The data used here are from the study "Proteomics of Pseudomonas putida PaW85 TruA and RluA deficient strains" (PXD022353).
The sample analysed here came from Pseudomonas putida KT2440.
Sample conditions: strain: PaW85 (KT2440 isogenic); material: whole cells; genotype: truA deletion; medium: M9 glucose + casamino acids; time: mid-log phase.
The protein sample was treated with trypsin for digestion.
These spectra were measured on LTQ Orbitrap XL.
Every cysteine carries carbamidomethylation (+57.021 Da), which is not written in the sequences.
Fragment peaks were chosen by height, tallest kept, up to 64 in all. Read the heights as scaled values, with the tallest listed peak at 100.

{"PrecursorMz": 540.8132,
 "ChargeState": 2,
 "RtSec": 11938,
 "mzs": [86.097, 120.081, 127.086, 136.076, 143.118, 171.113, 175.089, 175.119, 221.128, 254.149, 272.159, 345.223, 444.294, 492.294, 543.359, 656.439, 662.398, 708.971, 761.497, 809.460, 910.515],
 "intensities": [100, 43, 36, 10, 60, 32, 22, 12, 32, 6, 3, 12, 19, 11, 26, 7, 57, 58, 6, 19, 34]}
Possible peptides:
1. AVTFGLFLGR, secure
PTMs: none; Formula: C52H81N13O12; Mass error: -0.8 ppm; Matched intensity: 64%; Cleavages seen: 6 of 9; Protein match: Phosphoenolpyruvate carboxylase (ppc, Q88MR4); Protein positions: 379-388; Organism: Pseudomonas putida; Order taken from the database: A1-V2, G5-L6, L8-G9
Identified fragments: 86.097 = immonium L/I | 120.081 = immonium F | 143.118 = a2 | 171.113 = b2 | 175.119 = y1 | 254.149 = b3-H2O | 272.159 = b3 | 345.223 = y3 | 492.294 = y4 | 662.398 = y6 | 809.460 = y7 | 910.515 = y8